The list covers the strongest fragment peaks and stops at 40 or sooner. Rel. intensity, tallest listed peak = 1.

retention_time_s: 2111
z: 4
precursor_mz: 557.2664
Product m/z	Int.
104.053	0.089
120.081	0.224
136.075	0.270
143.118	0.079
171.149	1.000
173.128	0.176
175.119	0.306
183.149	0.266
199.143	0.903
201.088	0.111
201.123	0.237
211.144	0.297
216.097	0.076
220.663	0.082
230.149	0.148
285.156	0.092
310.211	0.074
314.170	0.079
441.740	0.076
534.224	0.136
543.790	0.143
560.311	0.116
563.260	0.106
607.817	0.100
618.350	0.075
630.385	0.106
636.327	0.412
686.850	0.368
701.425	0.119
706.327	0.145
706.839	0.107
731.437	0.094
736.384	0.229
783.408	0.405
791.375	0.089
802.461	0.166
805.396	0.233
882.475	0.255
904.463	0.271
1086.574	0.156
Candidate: SVHVTYLNNLEEDDMYKR - low
Neutral mass: 2225.036 Da
Matched peaks: y(1) +R 175.119, y(8)-H2O²⁺ 534.224, immonium M 104.053, immonium Y 136.075

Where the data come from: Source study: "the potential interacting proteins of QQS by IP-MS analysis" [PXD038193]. In terms of species, the sample is from Arabidopsis thaliana. Conditions of this sample: material: anthers; time: flower stage 12-15; genotype: QQS overexpression (35S:QQS-Flag); extract: anti-FLAG immunoprecipitation. Digest: trypsin. Precursors were fragmented using HCD; instrument: LTQ.